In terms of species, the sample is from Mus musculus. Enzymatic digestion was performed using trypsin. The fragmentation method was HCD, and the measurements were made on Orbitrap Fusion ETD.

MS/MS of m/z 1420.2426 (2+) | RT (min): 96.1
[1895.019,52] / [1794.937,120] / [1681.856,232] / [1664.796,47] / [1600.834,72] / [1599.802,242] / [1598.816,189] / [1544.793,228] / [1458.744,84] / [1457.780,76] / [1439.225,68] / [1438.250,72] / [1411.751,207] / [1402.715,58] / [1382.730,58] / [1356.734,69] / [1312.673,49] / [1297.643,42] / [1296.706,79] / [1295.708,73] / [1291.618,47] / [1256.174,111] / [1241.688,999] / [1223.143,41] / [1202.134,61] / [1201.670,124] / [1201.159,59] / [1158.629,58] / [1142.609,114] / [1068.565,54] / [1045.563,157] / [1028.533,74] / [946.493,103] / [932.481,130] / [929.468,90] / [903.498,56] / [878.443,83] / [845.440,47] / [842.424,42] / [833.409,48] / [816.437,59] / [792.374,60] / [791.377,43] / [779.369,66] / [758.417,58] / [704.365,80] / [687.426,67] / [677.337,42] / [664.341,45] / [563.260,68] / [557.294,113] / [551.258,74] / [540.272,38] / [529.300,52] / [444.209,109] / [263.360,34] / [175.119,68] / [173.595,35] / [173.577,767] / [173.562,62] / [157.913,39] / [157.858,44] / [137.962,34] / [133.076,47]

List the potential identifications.
  LTDNIFLEVLHSTDPQLSEAQSILR: 99%

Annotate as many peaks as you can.
y_1 at 175.12; b_4 at 444.21; a_5 at 529.30; b_5-NH3 at 540.27; b_5 at 557.29; y_6 at 687.43; b_6 at 704.37; y_8 at 903.50; b_8-NH3 at 929.47; b_8 at 946.49; b_9-NH3 at 1028.53; b_9 at 1045.56; y_19^2 at 1068.57; b_10 at 1158.63; y_11 at 1241.69; b_11 at 1295.71; b_11+i at 1296.71; y_12 at 1356.73; b_12 at 1382.73; prec-NH3^2 at 1411.75; y_13 at 1457.78; y_14 at 1544.79; b_14 at 1598.82; y_15 at 1681.86; y_16 at 1794.94

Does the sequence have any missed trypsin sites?
None present.